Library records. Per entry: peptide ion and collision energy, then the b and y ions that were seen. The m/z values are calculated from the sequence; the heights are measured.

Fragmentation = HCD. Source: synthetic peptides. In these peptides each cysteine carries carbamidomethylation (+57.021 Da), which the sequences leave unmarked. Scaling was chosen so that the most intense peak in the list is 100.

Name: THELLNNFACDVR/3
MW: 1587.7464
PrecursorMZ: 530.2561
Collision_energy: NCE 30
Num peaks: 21
175.119 10 y1
239.114 13 b2
274.187 59 y2
275.126 6 y4^2
297.666 1 b5^2
310.645 2 y5^2
354.687 1 b6^2
368.156 15 b3
384.179 1 y6^2
389.214 12 y3
411.709 11 b7^2
481.241 31 b4
485.243 4 b8^2
549.245 69 y4
594.325 24 b5
620.282 100 y5
708.367 21 b6
767.350 15 y6
822.410 41 b7
881.393 6 y7
969.479 2 b8

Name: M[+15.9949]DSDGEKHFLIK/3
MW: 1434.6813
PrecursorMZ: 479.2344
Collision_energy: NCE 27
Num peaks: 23
147.113 57 y1
260.197 22 y2
263.070 25 b2
329.208 40 y5^2
350.102 3 b3
373.281 10 y3
390.147 3 b7^2
393.255 19 y6^2
458.677 3 b8^2
465.129 7 b4
486.287 66 y8^2
520.349 25 y4
522.150 1 b5
532.211 10 b9^2
543.801 31 y9^2
587.317 100 y10^2
588.753 21 b10^2
644.830 96 y11^2
651.193 3 b6
657.408 31 y5
785.503 6 y6
916.346 3 b8
971.567 3 y8

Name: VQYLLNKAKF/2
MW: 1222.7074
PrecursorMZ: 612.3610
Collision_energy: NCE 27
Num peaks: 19
166.086 9 y1
228.134 78 b2
294.181 11 y2
365.218 4 y3
391.198 27 b3
493.313 5 y4
498.797 13 y8^2
504.282 9 b4
529.821 8 b9^2
562.827 15 y9^2
607.356 16 y5
617.366 3 b5
720.440 26 y6
731.409 1 b6
833.524 29 y7
859.504 1 b7
930.541 16 b8
996.588 100 y8
1124.646 3 y9

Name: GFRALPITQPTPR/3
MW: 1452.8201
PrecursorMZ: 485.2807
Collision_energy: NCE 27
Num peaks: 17
175.119 8 y1
235.640 12 y4^2
272.172 6 y2
321.690 36 b6^2
350.193 6 y6^2
373.219 3 y3
378.232 6 b7^2
406.735 1 y7^2
428.756 8 b8^2
470.272 100 y4
545.319 19 b5
598.331 12 y5
699.378 19 y6
755.456 26 b7
812.462 3 y7
856.504 7 b8
984.562 5 b9

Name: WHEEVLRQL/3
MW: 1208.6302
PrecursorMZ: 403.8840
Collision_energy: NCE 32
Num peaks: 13
132.102 11 y1
260.160 4 y2
291.619 2 b4^2
324.146 55 b2
416.262 77 y3
453.188 32 b3
475.746 8 b7^2
529.346 100 y4
582.231 38 b4
628.414 9 y5
681.299 8 b5
757.457 3 y6
886.499 4 y7

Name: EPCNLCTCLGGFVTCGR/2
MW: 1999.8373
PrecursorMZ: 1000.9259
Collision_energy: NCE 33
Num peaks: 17
175.119 9 y1
232.140 18 y2
387.133 6 b3
392.171 30 y3
493.219 57 y4
501.176 2 b4
592.287 26 y5
614.260 7 b5
796.377 28 y7
853.398 100 y8
936.405 2 y16^2
966.483 44 y9
1126.513 50 y10
1227.561 64 y11
1387.592 74 y12
1500.676 12 y13
1614.719 7 y14

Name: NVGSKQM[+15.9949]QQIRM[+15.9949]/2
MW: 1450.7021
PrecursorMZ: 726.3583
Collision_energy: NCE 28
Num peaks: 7
214.119 20 b2
322.154 20 y2
619.803 100 y10^2
643.835 40 b11^2
669.337 20 y11^2
966.450 20 y7
1238.598 20 y10

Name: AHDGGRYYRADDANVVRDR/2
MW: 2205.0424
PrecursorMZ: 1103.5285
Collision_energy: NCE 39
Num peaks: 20
175.119 100 y1
209.103 33 b2
290.146 18 y2
324.130 16 b3
381.152 3 b4
438.173 4 b5
594.274 13 b6
631.787 11 b11^2
689.300 13 b12^2
781.840 4 b14^2
829.464 17 y7
941.967 12 y16^2
944.491 17 y8
958.959 23 b17^2
1016.473 24 b18^2
1059.518 11 y9
1068.010 17 y18^2
1130.555 5 y10
1262.566 23 b11
1377.593 7 b12